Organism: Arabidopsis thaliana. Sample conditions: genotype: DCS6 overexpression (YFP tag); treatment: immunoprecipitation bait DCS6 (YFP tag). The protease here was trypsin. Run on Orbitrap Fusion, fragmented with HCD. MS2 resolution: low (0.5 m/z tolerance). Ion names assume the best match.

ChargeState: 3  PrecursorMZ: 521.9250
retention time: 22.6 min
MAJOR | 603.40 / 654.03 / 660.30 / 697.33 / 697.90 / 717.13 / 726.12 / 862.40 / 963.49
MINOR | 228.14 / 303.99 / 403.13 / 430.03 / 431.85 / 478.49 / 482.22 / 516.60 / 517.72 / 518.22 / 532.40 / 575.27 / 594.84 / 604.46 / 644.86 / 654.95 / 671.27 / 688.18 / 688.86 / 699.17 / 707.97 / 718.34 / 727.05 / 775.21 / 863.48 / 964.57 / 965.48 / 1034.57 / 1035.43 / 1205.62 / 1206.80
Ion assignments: 303.99 -> y2 | 403.13 -> y3 | 431.85 -> y7 2+ | 482.22 -> y8 2+ | 518.22 -> y9 2+ | 532.40 -> y4 | 575.27 -> y10 2+ | 603.40 -> y11 2+ | 644.86 -> y12-H2O 2+ | 654.03 -> y12 2+ | 660.30 -> y5 | 697.33 -> y13 2+ | 726.12 -> y14 2+ | 775.21 -> y6 | 862.40 -> y7 | 863.48 -> y7 iso1 | 963.49 -> y8 | 964.57 -> y8 iso1 | 1034.57 -> y9 | 1205.62 -> y11 | 1206.80 -> y11 iso1
Peptide call: LGSTGNATSDKEVER
Reliability: 0.99
PTMs: none; Formula: C62H106N20O27; Theoretical neutral mass: 1562.7536 Da; Precursor error: -0.3 ppm; Intensity explained: 68%; Source protein: Probable choline kinase 1 (CK1, Q9M9H6); Neutral mass: 1562.753 Da; Order taken from the database: E14-R15